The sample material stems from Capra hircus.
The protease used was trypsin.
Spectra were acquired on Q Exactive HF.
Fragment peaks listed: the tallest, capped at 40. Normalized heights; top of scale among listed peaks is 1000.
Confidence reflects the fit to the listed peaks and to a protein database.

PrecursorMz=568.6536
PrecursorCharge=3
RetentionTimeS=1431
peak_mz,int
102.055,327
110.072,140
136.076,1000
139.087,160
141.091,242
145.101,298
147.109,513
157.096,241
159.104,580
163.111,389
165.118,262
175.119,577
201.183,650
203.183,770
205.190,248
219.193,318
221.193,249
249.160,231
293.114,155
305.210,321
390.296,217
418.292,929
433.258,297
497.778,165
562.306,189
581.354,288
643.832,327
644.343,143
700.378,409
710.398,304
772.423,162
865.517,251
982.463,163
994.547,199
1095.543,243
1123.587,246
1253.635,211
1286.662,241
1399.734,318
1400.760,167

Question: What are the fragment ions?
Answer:
| m/z | ion |
|---|---|
| 175.119 | y1 +R |
| 865.517 | y5 |
| 433.258 | y5++ |
| 994.547 | y6 +E |
| 497.778 | y6++ |
| 1123.587 | y7 +E |
| 562.306 | y7++ |
| 1286.662 | y8 +Y |
| 643.832 | y8++ |
| 418.292 | b1 +[+304.2054]-L |
| 581.354 | b2 +Y |
| 710.398 | b3 +E |
| 390.296 | a1 |
| 102.055 | Imm-E |
| 136.076 | Imm-Y |
| 305.210 | tag ion |

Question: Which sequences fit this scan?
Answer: [+304.2054]-LYEEGSNK[+304.2054]R
Certainty: near certain
Other contenders: -

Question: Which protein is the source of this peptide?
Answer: Proteasome subunit alpha type (PSMA3, A0A452EWR7), residues 58 to 66.

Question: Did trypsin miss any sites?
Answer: Total missed: 1 (after K8).

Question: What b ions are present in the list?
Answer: b1, b2 and b3.